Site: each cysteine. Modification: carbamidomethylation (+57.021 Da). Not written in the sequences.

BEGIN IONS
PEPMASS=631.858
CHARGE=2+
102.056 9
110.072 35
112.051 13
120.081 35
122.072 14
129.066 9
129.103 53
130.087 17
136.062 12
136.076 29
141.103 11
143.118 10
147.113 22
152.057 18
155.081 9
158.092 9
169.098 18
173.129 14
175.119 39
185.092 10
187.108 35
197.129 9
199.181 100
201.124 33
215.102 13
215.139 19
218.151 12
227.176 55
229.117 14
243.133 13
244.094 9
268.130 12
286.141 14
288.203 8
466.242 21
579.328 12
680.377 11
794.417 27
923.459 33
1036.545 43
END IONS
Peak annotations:
ion	m/z
imm E	102.056
imm Y	136.076
y1-NH3	158.092
y1	175.119
int TL-H2O	197.129
a2	199.181
int TL	215.139
b2	227.176
int IE	243.133
int EN	244.094
y4	466.242
y5	579.328
y6	680.377
y7	794.417
y8	923.459
y9	1036.545
Candidates, best first: {"LIIENTLGYAR": "99%"}
Formula: C57H95N15O17; Intensity explained: 50%; Bond coverage: 7 of 10; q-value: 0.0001; Protein match: 26S proteasome non-ATPase regulatory subunit 8 (rpn-12, Q7S027); Residues: 273-283; Species: Neurospora crassa; Precursor neutral mass: 1261.701 Da

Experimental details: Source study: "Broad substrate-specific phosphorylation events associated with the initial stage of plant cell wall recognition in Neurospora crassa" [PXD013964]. Sample organism: Neurospora crassa. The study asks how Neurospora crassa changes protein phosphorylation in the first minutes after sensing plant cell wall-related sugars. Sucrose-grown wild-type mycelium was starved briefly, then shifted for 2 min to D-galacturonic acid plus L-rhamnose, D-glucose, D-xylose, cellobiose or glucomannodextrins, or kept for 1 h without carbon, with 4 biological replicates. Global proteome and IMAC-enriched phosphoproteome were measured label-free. Proteins were subjected to digestion with trypsin. MS/MS acquired on Q Exactive.